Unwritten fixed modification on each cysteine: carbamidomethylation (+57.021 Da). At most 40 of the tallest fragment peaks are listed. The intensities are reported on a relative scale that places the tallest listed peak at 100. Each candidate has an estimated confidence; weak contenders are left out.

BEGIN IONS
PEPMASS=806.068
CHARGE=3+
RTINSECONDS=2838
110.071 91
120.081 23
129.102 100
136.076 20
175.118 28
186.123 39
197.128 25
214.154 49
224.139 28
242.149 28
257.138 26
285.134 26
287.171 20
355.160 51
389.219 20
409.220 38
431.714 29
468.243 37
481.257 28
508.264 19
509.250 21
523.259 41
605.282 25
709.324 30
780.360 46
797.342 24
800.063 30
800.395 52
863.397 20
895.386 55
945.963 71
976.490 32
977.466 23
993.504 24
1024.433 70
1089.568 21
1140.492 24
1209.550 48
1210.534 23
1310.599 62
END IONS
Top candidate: QLFHPEQLITGKEDAAN[+0.9840]NYAR (leaning) or QLFHPEQLITGKEDAANN[+0.9840]YAR (doubtful)
Same sequence; the site is what is uncertain.
Neutral mass: 2415.182 Da
Peak identities (best match):
110.071 → imm(H)
120.081 → imm(F)
136.076 → imm(Y)
175.118 → y1
186.123 → GK internal
214.154 → a2
224.139 → b2-H2O
242.149 → b2
257.138 → FH-CO internal
285.134 → FH internal
287.171 → TGK internal
355.160 → PEQ internal
389.219 → b3
409.220 → y3
431.714 → b7-H2O++
468.243 → PEQL internal
508.264 → b4-H2O
509.250 → b4-NH3
523.259 → y4
605.282 → y11++
709.324 → y6
780.360 → y7
800.063 → p-H2O+++
800.395 → p-NH3+++
863.397 → b7-NH3
895.386 → y8
945.963 → y17++
976.490 → b8-NH3
993.504 → b8
1024.433 → y9
1089.568 → b9-NH3
1209.550 → y11
1310.599 → y12

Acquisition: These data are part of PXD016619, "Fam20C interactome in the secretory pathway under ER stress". Taxon: Homo sapiens. Conditions of this sample: strain: HepG2; material: cells; genotype: FLAG-tagged Fam20C overexpression; extract: anti-FLAG immunoprecipitation, in-gel digest. The proteins were cleaved with trypsin. For these measurements the instrument was Q Exactive and fragmentation was done by HCD.